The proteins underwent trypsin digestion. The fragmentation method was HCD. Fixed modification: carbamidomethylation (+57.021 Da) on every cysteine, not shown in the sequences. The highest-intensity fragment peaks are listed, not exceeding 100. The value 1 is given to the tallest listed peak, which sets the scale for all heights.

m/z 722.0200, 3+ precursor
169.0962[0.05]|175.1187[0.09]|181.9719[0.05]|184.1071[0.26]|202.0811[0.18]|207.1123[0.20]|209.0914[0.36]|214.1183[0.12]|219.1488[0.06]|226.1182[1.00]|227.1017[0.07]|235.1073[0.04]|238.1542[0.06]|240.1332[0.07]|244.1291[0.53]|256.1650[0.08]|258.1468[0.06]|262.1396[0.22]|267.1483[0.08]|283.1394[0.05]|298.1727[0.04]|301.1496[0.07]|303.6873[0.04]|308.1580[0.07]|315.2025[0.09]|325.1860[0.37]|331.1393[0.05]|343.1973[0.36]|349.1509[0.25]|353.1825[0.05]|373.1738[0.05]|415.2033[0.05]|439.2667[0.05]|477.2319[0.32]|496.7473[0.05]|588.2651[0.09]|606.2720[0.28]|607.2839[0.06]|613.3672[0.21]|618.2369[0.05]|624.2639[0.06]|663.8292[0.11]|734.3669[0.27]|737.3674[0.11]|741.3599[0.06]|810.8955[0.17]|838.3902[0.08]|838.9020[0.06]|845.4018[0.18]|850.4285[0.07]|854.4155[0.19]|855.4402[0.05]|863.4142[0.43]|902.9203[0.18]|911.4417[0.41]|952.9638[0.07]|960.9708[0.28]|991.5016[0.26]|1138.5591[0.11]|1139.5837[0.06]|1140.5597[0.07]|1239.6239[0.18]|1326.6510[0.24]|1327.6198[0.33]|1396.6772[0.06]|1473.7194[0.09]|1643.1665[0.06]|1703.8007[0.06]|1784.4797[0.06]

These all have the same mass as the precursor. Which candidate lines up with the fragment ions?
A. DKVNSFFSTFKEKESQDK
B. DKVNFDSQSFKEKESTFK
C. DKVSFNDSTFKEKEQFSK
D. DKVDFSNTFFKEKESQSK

Answer: A
Matched b and y ions stand at 17 for A, 5 for B, 6 for C and 4 for D.

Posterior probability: 0.90
Peak assignments: b2-H2O (226.1182) | b2 (244.1291) | y7 (863.4142) | y15^2+ (911.4417) | b3-H2O (325.1860) | b3 (343.1973) | y4 (477.2319) | y16^2+ (960.9708) | y5 (606.2720) | y6 (734.3669) | y8 (991.5016) | int. NSF (349.1509) | y11 (1326.6510) | y2 (262.1396) | int. SF-CO (207.1123) | y14^2+ (854.4155) | y15-NH3^2+ (902.9203) | y7-H2O (845.4018) | int. NS (202.0811) | y10 (1239.6239) | y13^2+ (810.8955) | int. VN (214.1183) | y11^2+ (663.8292) | y12^2+ (737.3674) | y5-H2O (588.2651) | y12 (1473.7194) | a3 (315.2025) | int. KE-H2O (240.1332) | b2-NH3 (227.1017) | int. VNS (301.1496) | int. KE (258.1468) | int. NSF-H2O (331.1393) | int. VNS-H2O (283.1394) | y3-NH3 (373.1738) | int. SF (235.1073)